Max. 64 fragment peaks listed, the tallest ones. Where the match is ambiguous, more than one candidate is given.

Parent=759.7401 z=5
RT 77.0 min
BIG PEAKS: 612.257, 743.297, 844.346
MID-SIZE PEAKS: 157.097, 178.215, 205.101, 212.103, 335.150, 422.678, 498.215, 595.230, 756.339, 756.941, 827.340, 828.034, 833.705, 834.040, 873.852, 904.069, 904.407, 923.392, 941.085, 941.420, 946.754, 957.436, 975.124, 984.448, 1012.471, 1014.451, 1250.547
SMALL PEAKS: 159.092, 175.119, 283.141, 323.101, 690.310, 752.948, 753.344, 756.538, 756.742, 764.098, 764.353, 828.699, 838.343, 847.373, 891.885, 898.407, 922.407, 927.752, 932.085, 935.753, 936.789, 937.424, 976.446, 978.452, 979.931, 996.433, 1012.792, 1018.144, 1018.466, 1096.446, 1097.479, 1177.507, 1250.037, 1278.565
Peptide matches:
- KC(cam)QSWSSMTPHWHEKTPENFPNAGLTMNYC(cam)R - very likely, 90%
Precursor error: -0.1 ppm | Bonds covered: 13 of 30 | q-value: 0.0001 | Source protein: Plasminogen (PLG, P12545) | Position in protein: 397-427 | Taxon: Macaca mulatta | Order taken from the database: K1-W5, S6-T9, P10-E14, K15-F20, P21-N22
Matched peaks:
175.119	y1
335.150	y2
498.215	y3
612.257	y4
743.297	y5
844.346	y6
422.678	y6^2
957.436	y7
1014.451	y8
690.310	b5
1096.446	b9
891.885	b14^2
1250.037	b20^2
833.705	b20^3
904.069	b22^3
927.752	b23^3
946.754	b24^3
984.448	b25^3
1018.144	b26^3
595.230	y4-17
996.433	y8-18
1278.565	y11-18
756.339	prec-17^5
212.103	int PN
283.141	int PNA
159.092	Imm-W
756.538	prec-17^5+i
756.742	prec-17^5+2i
756.941	prec-17^5+3i
834.040	b20^3+i
904.407	b22^3+i
1250.547	b20^2+i

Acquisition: Sample origin: Macaca mulatta. The sample: material: depleted plasma; health: cortical injury of primary motor cortex; time: 14 days after injury (before second infusion). The proteins had been digested by trypsin. Data were collected with HCD fragmentation on Orbitrap Fusion Lumos.